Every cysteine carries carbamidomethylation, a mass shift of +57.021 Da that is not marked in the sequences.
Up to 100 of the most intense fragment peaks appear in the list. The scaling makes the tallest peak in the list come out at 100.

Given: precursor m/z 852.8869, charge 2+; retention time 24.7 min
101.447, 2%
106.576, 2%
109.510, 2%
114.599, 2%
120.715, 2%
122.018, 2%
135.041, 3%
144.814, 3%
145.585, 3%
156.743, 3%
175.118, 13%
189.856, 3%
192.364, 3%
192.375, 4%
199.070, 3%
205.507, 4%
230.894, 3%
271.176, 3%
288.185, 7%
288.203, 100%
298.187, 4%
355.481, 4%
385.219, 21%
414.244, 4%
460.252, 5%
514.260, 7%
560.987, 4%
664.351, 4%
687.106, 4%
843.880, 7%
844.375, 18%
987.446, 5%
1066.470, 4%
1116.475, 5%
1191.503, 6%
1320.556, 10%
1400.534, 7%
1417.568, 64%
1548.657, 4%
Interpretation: RLDETEENEEGDIR
P(correct): 99%
Alternatives: -
Monoisotopic mass: 1703.7598 Da | Mass error: -0.3 ppm | Explained intensity: 78% | Residues whose order the peaks leave open: L2-D3, T5-N8, G11-D12
Labelled peaks: 288.203 y2, 1417.568 b12, 385.219 b3, 844.375 prec-NH3++, 175.118 y1, 1320.556 y11, 1400.534 b12-NH3, 514.260 b4, 843.880 prec-H2O++, 1191.503 y10, 1116.475 b9, 460.252 y4, 987.446 b8, 1548.657 y13, 271.176 y2-NH3

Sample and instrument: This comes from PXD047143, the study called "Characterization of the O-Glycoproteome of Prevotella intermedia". Material from Prevotella intermedia ATCC 25611 = DSM 20706 was analysed. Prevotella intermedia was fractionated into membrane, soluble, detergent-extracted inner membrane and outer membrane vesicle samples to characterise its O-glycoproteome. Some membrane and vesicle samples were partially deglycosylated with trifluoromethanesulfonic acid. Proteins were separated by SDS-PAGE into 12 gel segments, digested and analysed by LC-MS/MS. The sample: strain: ATCC 25611. Protein cleavage by trypsin. Which instrument? Orbitrap Fusion Lumos.